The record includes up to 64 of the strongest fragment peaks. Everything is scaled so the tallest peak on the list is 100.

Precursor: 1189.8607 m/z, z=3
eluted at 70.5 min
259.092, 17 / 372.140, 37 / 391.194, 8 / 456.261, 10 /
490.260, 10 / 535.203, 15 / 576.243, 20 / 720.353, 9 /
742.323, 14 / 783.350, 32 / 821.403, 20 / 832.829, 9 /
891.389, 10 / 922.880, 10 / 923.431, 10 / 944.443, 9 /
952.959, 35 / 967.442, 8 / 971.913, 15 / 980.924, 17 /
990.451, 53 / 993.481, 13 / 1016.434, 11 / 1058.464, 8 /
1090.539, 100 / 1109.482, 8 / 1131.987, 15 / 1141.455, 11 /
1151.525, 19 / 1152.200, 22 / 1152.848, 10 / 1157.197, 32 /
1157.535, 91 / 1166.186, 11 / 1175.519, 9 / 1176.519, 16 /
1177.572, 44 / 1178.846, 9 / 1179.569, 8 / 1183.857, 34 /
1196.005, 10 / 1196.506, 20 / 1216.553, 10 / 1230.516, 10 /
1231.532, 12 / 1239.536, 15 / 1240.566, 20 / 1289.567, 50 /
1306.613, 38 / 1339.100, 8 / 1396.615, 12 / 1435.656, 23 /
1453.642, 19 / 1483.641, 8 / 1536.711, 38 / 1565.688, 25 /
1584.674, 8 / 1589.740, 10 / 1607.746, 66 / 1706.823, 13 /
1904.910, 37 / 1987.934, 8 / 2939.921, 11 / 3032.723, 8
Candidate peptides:
1) (+42.01)-AEEYKNNVPEHET(+79.97)PTVATEESPATTTEVTDR [99%]
PTMs: acetylation on the N-terminus and phosphorylation on T13 | Error: +0.8 ppm | Explained intensity: 81% | Bond coverage: 18 of 30 | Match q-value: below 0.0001 | Residues whose order the peaks leave open: A1-E3, K5-N7, P9-E10, H11-T13, P14-T15, A23-T24, T26-E27, T29-R31
Marked peaks: {"internal EE": 259.092, "b(3)": 372.140, "y(3)": 391.194, "internal KNNV": 456.261, "y(4)": 490.260, "b(4)": 535.203, "y(6)": 720.353, "b(13)-H3PO4²⁺": 783.350, "y(7)": 821.403, "b(7)": 891.389, "b(15)-NH3²⁺": 922.880, "y(18)-NH3²⁺": 944.443, "y(18)²⁺": 952.959, "b(17)-H3PO4²⁺": 967.442, "b(16)-H2O²⁺": 971.913, "b(16)²⁺": 980.924, "b(8)": 990.451, "y(9)": 993.481, "b(17)²⁺": 1016.434, "b(18)-NH3²⁺": 1058.464, "y(10)": 1090.539, "precursor-H3PO4³⁺": 1157.197, "precursor-H3PO4³⁺ M+1": 1157.535, "y(21)²⁺": 1176.519, "y(11)": 1177.572, "precursor-H2O³⁺": 1183.857, "b(20)²⁺": 1196.005, "b(20)²⁺ M+1": 1196.506, "b(10)": 1216.553, "b(21)-H2O²⁺": 1230.516, "b(21)²⁺": 1239.536, "y(23)-H3PO4²⁺": 1240.566, "y(23)²⁺": 1289.567, "y(12)": 1306.613, "y(24)²⁺": 1339.100, "y(13)": 1435.656, "y(14)": 1536.711, "b(13)-H3PO4": 1565.688, "y(15)-H2O": 1589.740, "y(15)": 1607.746, "y(16)": 1706.823, "y(18)": 1904.910, "y(19)-H3PO4": 1987.934}

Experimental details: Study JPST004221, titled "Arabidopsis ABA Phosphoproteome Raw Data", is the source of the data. Source species: Arabidopsis thaliana. Conditions of this sample: strain: Col-0; genotype: wild type; material: root; treatment: abscisic acid (ABA); dose: 50 µM; time: 0 min; extract: phosphopeptide enrichment (HAMMOC). Proteins were digested with trypsin. Which instrument and fragmentation? Q Exactive and HCD.